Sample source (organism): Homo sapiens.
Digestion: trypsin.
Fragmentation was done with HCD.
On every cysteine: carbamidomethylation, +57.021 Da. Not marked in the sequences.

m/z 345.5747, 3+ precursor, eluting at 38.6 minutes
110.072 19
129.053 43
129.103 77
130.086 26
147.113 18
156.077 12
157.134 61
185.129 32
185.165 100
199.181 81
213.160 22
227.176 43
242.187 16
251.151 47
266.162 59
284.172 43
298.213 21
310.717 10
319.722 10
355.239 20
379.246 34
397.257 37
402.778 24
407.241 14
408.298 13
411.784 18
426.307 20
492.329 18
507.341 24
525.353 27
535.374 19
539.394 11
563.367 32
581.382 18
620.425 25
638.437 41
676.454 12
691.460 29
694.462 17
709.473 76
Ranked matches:
1. VLLALKLHK, 0.99
PTMs: none | Monoisotopic mass: 1033.7012 Da | Mass error: +1.0 ppm | Intensity explained: 56% | Backbone bonds with an ion: 7 of 8 | Protein: Interferon-induced protein with tetratricopeptide repeats 2 (IFIT2, P09913) | Protein positions: 213-221 | Protein's organism: Homo sapiens
Annotation:
110.072 19 imm H
129.053 43 ?
129.103 77 y1-H2O
130.086 26 y1-NH3
147.113 18 y1
156.077 12 ?
157.134 61 ?
185.129 32 ?
185.165 100 a2
199.181 81 ?
213.160 22 b2
227.176 43 ?
242.187 16 ?
251.151 47 ?
266.162 59 y2-H2O
284.172 43 y2
298.213 21 int. LLA
310.717 10 ?
319.722 10 y5^2
355.239 20 y6^2
379.246 34 y3-H2O
397.257 37 y3
402.778 24 ?
407.241 14 ?
408.298 13 ?
411.784 18 y7^2
426.307 20 int. LALK
492.329 18 int. LKLH
507.341 24 y4-H2O
525.353 27 y4
535.374 19 ?
539.394 11 ?
563.367 32 ?
581.382 18 ?
620.425 25 ?
638.437 41 y5
676.454 12 ?
691.460 29 ?
694.462 17 ?
709.473 76 y6